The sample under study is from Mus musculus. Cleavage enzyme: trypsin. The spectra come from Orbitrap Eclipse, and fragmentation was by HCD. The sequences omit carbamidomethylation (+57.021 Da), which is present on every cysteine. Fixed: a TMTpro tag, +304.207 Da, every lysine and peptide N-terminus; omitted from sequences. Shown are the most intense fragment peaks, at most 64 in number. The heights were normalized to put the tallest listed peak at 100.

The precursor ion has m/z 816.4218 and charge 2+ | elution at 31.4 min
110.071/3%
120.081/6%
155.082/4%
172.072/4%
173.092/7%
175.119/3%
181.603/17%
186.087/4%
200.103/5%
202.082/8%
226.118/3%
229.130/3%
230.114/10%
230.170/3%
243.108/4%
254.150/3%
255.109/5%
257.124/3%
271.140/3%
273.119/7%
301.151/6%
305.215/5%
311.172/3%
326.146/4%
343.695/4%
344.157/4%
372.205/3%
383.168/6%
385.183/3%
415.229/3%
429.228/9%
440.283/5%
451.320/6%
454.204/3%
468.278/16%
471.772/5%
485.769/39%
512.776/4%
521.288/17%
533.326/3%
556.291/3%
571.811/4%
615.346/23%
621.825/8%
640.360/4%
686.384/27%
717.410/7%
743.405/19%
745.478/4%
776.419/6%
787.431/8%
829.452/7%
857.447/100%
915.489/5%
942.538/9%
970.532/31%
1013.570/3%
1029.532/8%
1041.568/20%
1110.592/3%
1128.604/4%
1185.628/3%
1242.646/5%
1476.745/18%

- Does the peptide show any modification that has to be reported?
  None to report.

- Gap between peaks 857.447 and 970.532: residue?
  The gap comes to 113.085. The residue that fits is leucine or isoleucine (L/I), residue mass 113.084.

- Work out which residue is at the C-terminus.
  T, that is, threonine.

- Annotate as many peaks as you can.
  Imm-F = 120.08, internal GN = 172.07, y2-18 = 173.09, internal GGA = 186.09, internal GAA = 200.10, internal SGG = 202.08, y3-18 = 230.11, internal AGN = 243.11, internal GGAA = 257.12, internal AAGA = 271.14, internal ASGG = 273.12, y4-18 = 301.15, tag ion = 305.22, a1 = 440.28, b1 = 468.28, b2 = 615.35, b3 = 686.38, b4 = 743.41, a5 = 829.45, b5 = 857.45, a6 = 942.54, b6 = 970.53, a7 = 1013.57, b7 = 1041.57, b8-18 = 1110.59, b8 = 1128.60, b9 = 1185.63, b10 = 1242.65

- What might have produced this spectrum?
  YFAGNLASGGAAGAT (99%)

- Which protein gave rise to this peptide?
  ADP/ATP translocase 1 (Slc25a4, P48962), residues 112 to 126; the same sequence is also encoded elsewhere (other genes: 1).

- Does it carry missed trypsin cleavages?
  No missed cleavages.

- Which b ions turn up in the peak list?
  b1, b2, b3, b4, b5, b6, b7, b8, b9 and b10.

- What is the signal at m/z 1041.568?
  What appears at m/z 1041.568 is b7, namely the first 7 residues (YFAGNLA), charge 1+.